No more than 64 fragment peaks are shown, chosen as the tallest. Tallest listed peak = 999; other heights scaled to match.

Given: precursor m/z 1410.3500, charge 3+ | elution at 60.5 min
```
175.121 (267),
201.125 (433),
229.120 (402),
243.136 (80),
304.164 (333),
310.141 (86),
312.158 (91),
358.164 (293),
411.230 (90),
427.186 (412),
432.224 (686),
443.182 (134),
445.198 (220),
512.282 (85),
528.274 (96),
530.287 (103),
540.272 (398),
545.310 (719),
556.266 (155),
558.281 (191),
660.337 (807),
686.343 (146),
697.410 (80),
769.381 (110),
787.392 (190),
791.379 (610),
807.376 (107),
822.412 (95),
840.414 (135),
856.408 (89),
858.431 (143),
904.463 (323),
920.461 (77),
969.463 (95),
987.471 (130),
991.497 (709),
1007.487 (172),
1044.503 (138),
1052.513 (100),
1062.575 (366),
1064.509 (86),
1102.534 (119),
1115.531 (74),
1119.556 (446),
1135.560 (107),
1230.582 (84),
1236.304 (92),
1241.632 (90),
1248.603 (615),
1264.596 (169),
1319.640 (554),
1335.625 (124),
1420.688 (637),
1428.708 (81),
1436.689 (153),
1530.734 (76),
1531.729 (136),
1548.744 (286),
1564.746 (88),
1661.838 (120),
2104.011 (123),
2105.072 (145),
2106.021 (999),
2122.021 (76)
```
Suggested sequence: FAYTQNKTSKEHVAKMMKDLESLQTAEQSLMDLQER
ID confidence: strong, 90%
Mods: none; Theoretical neutral mass: 4228.0603 Da; Explained intensity: 66%; Bond coverage: 15 of 35; Protein match: Stromal interaction molecule 2 (STIM2, Q9P246); Residues: 233-268; Taxon: Homo sapiens
Ions assigned:
mz,ion
175.121,y1
304.164,y2
432.224,y3
545.310,y4
660.337,y5
791.379,y6
904.463,y7
991.497,y8
1119.556,y9
1248.603,y10
1319.640,y11
1420.688,y12
1548.744,y13
1661.838,y14
2106.021,y18
1102.534,y9-NH3
1230.582,y10-H2O
1531.729,y13-NH3
822.412,y14-H2O++
1044.503,y18-H2O++
201.125,int(SL)
229.120,int(DL)
243.136,int(LE)
358.164,int(DLE)
445.198,int(DLES)

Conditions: The sample material stems from Homo sapiens. Fragmentation was done with HCD.